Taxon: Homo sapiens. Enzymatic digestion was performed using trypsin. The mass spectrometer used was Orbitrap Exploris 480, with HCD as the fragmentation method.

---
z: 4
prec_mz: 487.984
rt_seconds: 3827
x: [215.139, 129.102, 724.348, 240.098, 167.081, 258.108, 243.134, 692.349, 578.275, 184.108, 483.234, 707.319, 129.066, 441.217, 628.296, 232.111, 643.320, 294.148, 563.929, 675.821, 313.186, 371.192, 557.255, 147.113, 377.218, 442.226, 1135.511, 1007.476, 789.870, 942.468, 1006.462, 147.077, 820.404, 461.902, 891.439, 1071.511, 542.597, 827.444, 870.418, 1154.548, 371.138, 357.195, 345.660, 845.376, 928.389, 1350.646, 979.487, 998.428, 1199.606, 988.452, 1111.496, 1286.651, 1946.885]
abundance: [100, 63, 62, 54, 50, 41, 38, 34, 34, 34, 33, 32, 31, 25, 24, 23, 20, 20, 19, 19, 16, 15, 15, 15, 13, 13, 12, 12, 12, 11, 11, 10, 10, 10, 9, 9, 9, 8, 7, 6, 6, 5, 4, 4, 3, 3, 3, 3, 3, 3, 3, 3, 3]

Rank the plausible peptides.
LEQMPSKEDAIEHFM(+15.99)K - 99%

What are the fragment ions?
a2 215.139 | y1-18 129.102 | y12^2+ 724.348 | internal-EQ-18 240.098 | internal-EQ 258.108 | b2 243.134 | y12-64^2+ 692.349 | y4 578.275 | y12^3+ 483.234 | y5 707.319 | y3 441.217 | internal-PSKEDA 628.296 | y5-64 643.320 | y2 294.148 | y11^2+ 675.821 | internal-PSK 313.186 | b3 371.192 | internal-PSKED 557.255 | y1 147.113 | y3-64 377.218 | internal-PSKE 442.226 | y9 1135.511 | y13^2+ 789.870 | y8-64 942.468 | y8 1006.462 | y6 820.404 | y7 891.439 | y9-64 1071.511 | y7-64 827.444 | y14-17^2+ 845.376 | y11 1350.646 | y10-64 1199.606 | y8-18 988.452

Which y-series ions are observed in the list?
y1, y2, y3, y4, y5, y6, y7, y8, y9, y11, y12 and y13.